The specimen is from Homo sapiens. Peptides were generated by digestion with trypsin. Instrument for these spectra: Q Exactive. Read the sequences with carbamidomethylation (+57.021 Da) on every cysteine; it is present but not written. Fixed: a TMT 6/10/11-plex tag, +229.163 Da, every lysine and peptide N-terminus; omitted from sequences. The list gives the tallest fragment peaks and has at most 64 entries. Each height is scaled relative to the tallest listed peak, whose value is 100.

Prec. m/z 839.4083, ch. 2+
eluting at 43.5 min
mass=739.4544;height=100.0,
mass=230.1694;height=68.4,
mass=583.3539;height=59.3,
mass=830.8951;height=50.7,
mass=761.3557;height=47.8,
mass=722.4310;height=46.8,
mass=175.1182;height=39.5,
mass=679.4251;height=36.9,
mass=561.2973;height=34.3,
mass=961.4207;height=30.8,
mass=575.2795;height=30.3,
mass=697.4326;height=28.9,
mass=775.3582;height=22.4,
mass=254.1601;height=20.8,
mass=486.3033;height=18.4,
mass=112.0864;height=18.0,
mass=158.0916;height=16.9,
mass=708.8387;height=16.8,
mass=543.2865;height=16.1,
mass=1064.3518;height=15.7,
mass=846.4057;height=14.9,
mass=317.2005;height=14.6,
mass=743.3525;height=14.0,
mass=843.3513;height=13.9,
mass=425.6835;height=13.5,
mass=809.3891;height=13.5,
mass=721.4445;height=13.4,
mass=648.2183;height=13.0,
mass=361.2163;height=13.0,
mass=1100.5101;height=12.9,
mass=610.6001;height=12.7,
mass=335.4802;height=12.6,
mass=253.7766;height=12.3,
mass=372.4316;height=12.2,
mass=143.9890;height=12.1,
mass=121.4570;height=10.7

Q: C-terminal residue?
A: Arginine, i.e. R.

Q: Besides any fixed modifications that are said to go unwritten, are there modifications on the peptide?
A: No reportable modification.

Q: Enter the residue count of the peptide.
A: 13 amino acid residues.

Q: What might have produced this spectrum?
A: GCQAEADRAEVSR
Confidence: high, 90%

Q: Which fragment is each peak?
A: 230.1694 tag ion, 830.8951 parent-NH3++, 175.1182 y1, 561.2973 y5, 961.4207 b7, 575.2795 b3, 775.3582 b5, 112.0864 imm R-NH3, 158.0916 y1-NH3, 708.8387 b11++, 543.2865 y5-H2O, 743.3525 b12-H2O++, 361.2163 y3